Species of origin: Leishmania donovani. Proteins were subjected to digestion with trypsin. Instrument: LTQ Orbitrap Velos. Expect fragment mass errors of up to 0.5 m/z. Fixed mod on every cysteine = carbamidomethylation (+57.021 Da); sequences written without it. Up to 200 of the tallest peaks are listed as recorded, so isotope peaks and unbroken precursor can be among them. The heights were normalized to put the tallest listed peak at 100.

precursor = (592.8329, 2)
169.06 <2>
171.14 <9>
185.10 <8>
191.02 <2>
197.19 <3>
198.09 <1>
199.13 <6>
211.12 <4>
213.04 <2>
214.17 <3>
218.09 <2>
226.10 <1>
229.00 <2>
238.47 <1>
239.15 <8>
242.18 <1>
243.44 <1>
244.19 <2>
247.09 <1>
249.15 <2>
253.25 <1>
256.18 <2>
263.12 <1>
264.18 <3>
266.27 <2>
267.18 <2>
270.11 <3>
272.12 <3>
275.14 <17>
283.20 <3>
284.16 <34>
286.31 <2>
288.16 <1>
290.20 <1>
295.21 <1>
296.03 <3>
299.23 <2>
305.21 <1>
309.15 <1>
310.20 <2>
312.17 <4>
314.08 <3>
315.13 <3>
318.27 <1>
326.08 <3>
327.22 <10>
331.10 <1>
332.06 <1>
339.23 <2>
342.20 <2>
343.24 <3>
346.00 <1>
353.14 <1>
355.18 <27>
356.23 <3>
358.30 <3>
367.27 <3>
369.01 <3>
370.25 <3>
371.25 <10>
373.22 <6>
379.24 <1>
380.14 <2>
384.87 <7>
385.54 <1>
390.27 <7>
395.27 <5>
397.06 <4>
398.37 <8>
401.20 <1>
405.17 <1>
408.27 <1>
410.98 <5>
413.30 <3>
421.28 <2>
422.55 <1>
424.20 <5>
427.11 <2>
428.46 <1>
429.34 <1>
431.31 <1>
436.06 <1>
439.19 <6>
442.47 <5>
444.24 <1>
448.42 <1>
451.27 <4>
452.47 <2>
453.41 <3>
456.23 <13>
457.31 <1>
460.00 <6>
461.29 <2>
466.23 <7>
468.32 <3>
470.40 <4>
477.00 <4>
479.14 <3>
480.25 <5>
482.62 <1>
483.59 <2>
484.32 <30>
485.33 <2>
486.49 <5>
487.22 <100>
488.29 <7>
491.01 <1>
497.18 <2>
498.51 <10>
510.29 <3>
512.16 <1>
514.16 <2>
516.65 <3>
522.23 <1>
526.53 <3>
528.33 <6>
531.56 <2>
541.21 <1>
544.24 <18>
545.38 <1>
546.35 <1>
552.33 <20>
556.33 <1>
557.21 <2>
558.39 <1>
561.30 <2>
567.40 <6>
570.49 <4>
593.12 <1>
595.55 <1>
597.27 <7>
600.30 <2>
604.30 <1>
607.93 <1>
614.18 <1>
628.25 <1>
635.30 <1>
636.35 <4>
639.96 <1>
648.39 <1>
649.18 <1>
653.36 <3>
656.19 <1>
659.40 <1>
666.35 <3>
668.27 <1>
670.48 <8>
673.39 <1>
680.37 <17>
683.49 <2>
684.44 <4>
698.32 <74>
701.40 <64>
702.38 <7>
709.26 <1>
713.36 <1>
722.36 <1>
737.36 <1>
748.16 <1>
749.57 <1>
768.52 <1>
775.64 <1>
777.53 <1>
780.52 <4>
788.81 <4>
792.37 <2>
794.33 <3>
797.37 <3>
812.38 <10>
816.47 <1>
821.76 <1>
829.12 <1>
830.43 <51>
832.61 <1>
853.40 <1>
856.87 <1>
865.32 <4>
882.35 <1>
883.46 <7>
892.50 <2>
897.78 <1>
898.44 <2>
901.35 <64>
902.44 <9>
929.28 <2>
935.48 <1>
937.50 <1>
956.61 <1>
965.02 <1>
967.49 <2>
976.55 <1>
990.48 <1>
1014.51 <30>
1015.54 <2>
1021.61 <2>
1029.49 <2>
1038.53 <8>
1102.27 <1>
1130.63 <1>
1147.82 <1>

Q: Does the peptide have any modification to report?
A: The answer is no.

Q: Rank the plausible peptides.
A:
- AVIAELTPDGAK - 99%

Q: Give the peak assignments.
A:
275.14: y3
390.27: y4
487.22: y5
701.40: y7
830.43: y8
901.35: y9
1014.51: y10
171.14: b2
284.16: b3
355.18: b4
484.32: b5
597.27: b6
698.32: b7
1038.53: b11
812.38: y8-H2O
883.46: y9-H2O
466.23: b5-H2O
680.37: b7-H2O
256.18: a3
327.22: a4
456.23: a5
356.23: b4 M+1
485.33: b5 M+1
488.29: y5 M+1
702.38: y7 M+1
902.44: y9 M+1
1015.54: y10 M+1

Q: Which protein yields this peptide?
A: Antigen LACK (CGC20_12715, Q76LS6), residues 267 to 278; it is shared, with other genes numbering 1.

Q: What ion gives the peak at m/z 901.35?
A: The peak at m/z 901.35 belongs to y9, i.e. the last 9 residues (AELTPDGAK), charge 1+.

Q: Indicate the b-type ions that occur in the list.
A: b2, b3, b4, b5, b6, b7 and b11.